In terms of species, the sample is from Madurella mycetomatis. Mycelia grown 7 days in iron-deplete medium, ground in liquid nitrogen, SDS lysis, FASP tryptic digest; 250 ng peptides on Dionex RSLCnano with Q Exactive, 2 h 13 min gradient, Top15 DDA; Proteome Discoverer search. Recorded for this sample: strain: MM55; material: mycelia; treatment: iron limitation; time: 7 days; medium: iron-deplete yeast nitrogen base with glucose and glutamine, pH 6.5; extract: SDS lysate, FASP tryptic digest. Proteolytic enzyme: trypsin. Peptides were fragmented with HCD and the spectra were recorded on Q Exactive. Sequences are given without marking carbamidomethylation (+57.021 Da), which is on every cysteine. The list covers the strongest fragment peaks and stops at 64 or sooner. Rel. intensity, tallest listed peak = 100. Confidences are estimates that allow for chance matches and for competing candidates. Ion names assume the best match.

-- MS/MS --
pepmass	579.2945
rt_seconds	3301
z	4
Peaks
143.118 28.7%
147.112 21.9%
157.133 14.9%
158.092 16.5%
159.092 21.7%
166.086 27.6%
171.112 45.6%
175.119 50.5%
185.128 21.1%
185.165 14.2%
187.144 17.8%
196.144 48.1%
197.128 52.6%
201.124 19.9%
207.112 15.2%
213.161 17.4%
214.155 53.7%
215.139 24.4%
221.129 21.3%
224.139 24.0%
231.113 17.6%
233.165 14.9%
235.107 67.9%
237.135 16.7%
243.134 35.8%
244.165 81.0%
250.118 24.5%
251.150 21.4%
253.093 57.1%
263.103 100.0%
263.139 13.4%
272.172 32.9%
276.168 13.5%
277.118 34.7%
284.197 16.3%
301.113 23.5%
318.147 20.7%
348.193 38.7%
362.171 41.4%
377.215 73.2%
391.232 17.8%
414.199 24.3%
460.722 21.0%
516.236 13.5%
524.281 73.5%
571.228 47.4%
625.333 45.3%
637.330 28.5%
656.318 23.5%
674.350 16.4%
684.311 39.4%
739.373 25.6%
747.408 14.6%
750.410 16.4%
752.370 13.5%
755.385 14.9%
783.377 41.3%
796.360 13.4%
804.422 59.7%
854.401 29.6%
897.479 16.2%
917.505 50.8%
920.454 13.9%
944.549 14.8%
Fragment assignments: y1 +R at 175.119 | y2 +T at 276.168 | y3 +T at 377.215 | y4 +F at 524.281 | y5 +T at 625.333 | y6 +N at 739.373 | y7 +D at 854.401 | b2 +HD at 253.093 | b6 at 571.228 | b7 +I at 684.311 | b8 +V at 783.377 | b9 2+ +H at 460.722 | b13 2+ at 674.350 | y1-NH3 at 158.092 | a7 at 656.318 | a8 at 755.385 | internal AIDN at 414.199
Proposed sequence: HDGGFGIVHLKDAIDNTFTTR
Assignment confidence: secure, 99%
Modified residues: none
Monoisotopic mass: 2313.1502 Da
Precursor error: -0.6 ppm
Explained intensity: 31%
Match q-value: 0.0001
From protein: 40S ribosomal protein S4 (MMYC01_200788, A0A175WHN2)
Protein's organism: Madurella mycetomatis
Measured neutral mass: 2313.149 Da
Residues the ladder does not order: H1-D2, G3-G6, L10-A13
Looks chimeric with: QILGENLFPK [z=2] - y1 at 147.112 | y2 at 244.165 | y3 at 391.232 | y6 at 747.408 | y7 at 804.422 | y8 at 917.505